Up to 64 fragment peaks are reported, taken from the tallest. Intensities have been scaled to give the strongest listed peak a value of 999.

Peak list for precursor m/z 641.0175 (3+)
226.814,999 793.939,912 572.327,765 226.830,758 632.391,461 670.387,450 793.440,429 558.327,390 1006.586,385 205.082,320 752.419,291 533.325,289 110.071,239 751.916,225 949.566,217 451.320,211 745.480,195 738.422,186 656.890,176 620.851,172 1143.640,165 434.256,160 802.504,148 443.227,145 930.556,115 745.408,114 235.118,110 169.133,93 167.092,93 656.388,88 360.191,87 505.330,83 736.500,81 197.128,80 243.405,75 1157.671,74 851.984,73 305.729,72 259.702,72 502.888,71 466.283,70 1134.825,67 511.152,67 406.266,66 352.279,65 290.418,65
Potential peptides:
* (tmtpro)-EVVIGFGHPVYTIAD - 0.99
Mass error: -0.6 ppm | Share of listed intensity explained: 52% | Backbone bonds with an ion: 12 of 14 | Measured neutral mass: 1920.031 Da | Specificity: one end was not made by the enzyme | Order taken from the database: T12-I13, A14-D15
Peak identities:
572.327,b8(2+)
632.391,b3
670.387,b10(2+)
793.440,b12-H2O(2+)
1006.586,b7
205.082,y2
752.419,b11(2+)+i
533.325,b2
110.071,H immonium
751.916,b11(2+)
949.566,b6
745.480,b4
620.851,b9(2+)
1143.640,b8
434.256,b1
802.504,b5
235.118,internal HP
169.133,internal PV-CO
360.191,internal PVY
505.330,a2
197.128,internal PV
406.266,a1

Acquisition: Proteolysis: trypsin. Instrument: Orbitrap Fusion Lumos.